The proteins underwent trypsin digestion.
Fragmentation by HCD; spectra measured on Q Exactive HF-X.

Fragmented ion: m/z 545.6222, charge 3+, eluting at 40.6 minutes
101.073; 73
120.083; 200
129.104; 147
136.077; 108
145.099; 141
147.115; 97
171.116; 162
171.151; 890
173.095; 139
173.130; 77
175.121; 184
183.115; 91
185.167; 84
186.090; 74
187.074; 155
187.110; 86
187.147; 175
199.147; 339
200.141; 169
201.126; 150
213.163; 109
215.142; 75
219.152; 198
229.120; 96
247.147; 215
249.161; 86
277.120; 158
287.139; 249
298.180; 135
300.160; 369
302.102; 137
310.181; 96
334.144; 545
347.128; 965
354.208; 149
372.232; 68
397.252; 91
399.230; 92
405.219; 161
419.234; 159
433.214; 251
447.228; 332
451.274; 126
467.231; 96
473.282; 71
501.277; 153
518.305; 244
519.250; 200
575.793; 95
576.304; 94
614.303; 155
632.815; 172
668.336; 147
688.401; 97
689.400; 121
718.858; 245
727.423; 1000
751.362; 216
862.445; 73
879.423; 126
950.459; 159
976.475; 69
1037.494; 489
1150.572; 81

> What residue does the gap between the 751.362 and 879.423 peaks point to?
Gap 128.061: glutamine (Q), residue mass 128.059.

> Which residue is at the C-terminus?
Residue: arginine (R).

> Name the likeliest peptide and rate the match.
VVTANISAQHFYER
ID confidence: 99%
Competing matches: n/a

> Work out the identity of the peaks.
101.073 imm Q
120.083 imm F
136.077 imm Y
171.151 a2
175.121 y1
199.147 b2
287.139 y2-NH3
467.231 y3
519.250 y8 2+
575.793 y9 2+
576.304 b11-NH3 2+
614.303 y4
632.815 y10 2+
668.336 y11 2+
718.858 y12 2+
751.362 y5
879.423 y6
950.459 y7
1037.494 y8
1150.572 y9

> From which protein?
Acetyltransferase, GNAT family (C122C_0688, A0ABM9V4D2, Leuconostoc gasicomitatum), residues 114 to 127.